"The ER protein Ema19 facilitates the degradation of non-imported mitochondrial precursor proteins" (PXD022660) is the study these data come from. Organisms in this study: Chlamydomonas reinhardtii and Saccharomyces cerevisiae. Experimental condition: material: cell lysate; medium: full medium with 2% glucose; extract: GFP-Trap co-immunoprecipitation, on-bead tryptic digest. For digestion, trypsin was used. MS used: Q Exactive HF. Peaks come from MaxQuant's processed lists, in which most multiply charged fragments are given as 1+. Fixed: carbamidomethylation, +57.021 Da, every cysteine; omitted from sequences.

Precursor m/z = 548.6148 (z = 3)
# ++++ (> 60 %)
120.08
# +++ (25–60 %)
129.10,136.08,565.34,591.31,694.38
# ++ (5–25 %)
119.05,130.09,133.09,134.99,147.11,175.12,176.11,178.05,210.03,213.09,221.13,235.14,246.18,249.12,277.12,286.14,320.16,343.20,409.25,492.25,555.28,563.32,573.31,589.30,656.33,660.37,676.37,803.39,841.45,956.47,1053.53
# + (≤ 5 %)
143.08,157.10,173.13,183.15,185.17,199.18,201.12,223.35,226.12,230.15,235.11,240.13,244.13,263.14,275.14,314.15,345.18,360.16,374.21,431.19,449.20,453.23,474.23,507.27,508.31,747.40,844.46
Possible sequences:
1. FTKDVPDFEGVYVK | 99%
PTMs: none
Elemental formula: C78H114N16O23
Bonds covered: 11 of 13
From protein: Isoleucine--tRNA ligase, cytoplasmic (ILS1, P09436)
Measured neutral mass: 1642.823 Da
Order taken from the database: F1-T2, K3-D4
What each peak is:
- 120.08: imm. F
- 129.10: y1-H2O
- 130.09: y1-NH3
- 136.08: imm. Y
- 147.11: y1
- 157.10: internal GV
- 213.09: internal PD
- 221.13: a2
- 230.15: internal TK
- 235.14: internal VY-CO
- 244.13: internal KD
- 246.18: y2
- 249.12: b2
- 263.14: internal VY
- 277.12: internal FE
- 286.14: internal EGV
- 320.16: internal GVY
- 343.20: internal KDV
- 345.18: internal TKD
- 360.16: internal PDF
- 409.25: y3
- 449.20: internal EGVY
- 474.23: b4-H2O
- 492.25: b4
- 508.31: y4
- 563.32: a5
- 565.34: y5
- 573.31: b5-H2O
- 591.31: b5
- 676.37: y6-H2O
- 694.38: y6
- 803.39: b7
- 841.45: y7
- 956.47: y8
- 1053.53: y9